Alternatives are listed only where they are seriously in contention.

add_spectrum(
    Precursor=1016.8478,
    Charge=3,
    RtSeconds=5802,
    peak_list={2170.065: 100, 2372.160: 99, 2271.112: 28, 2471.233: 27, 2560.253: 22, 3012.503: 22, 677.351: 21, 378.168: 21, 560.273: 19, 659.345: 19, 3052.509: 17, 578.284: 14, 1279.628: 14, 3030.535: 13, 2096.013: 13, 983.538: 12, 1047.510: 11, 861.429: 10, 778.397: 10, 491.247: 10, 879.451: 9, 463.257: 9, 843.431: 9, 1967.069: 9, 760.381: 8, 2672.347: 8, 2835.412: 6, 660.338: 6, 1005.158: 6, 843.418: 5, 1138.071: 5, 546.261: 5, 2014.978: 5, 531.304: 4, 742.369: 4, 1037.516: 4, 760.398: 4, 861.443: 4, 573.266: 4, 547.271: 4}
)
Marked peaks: y4 at 531.304 | y18 at 2170.065 | y19 at 2271.112 | y20 at 2372.160 | y21 at 2471.233 | y22++ at 1279.628 | b3 at 378.168 | b4 at 491.247 | b5 at 578.284 | b6 at 677.351 | b7 at 778.397 | b8 at 879.451 | b5-H2O at 560.273 | b6-H2O at 659.345 | b7-H2O at 760.381 | b8-H2O at 861.429 | a4 at 463.257
Candidate peptides:
#1 VDYLSVTTPYGISVSDWIEQTYPKMR (90%)
Monoisotopic mass: 3047.4950 Da
Precursor error: +8.7 ppm
Cleavages seen: 7 of 25
Source protein: Capsid and scaffold protein (A0A6M4B771)
Protein positions: 270-295
Residues the ladder does not order: V1-Y3, P9-Y22, P23-R26

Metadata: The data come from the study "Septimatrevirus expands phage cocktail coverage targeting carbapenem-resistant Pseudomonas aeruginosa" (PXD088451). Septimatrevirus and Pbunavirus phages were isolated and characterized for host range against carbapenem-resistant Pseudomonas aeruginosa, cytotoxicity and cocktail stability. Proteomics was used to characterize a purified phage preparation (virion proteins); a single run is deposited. Digestion was done with trypsin. These spectra were measured on timsTOF HT.